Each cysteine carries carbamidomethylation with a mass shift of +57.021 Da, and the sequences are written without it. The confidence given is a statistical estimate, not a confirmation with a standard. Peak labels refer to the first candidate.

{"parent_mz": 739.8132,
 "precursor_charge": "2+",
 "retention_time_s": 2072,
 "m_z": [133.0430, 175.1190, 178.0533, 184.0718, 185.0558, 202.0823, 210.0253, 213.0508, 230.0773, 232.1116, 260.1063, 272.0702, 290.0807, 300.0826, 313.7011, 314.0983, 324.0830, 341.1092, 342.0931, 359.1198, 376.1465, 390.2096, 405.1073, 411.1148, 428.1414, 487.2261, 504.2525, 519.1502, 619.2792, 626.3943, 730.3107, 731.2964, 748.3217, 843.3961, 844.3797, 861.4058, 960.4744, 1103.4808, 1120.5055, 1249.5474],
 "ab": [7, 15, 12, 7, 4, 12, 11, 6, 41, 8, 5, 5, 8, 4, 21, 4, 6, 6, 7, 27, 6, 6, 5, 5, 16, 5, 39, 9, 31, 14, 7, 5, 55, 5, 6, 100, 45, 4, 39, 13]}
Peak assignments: 133.04 is Imm-C(cam); 175.12 is y1; 202.08 is a2; 213.05 is b2-NH3; 230.08 is b2; 232.11 is int CV-CO; 260.11 is int CV; 272.07 is int EC-H2O; 290.08 is int EC; 341.11 is b3-H2O; 342.09 is b3-NH3; 359.12 is b3; 390.21 is y3; 405.11 is int DEC; 487.23 is y4-NH3; 504.25 is y4; 519.15 is b4; 619.28 is y5; 730.31 is y6-H2O; 731.30 is b6; 748.32 is y6; 843.40 is y7-H2O; 844.38 is y7-NH3; 861.41 is y7; 960.47 is y8; 1103.48 is y9-NH3; 1120.51 is y9; 1249.55 is y10
Assignment: NDECVLEDNSQR
Match probability: 0.99
Bonds covered: 9 of 11 | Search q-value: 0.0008 | Source protein: Microtubule-actin cross-linking factor 1, isoforms 1/2/3/4 (Macf1, Q9QXZ0) | Location: 889-900 | Species: Mus musculus

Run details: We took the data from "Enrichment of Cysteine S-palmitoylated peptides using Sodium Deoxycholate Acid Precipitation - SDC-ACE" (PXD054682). Species in the dataset: Acyrthosiphon pisum and Mus musculus. Enzyme: trypsin. Acquired with HCD fragmentation.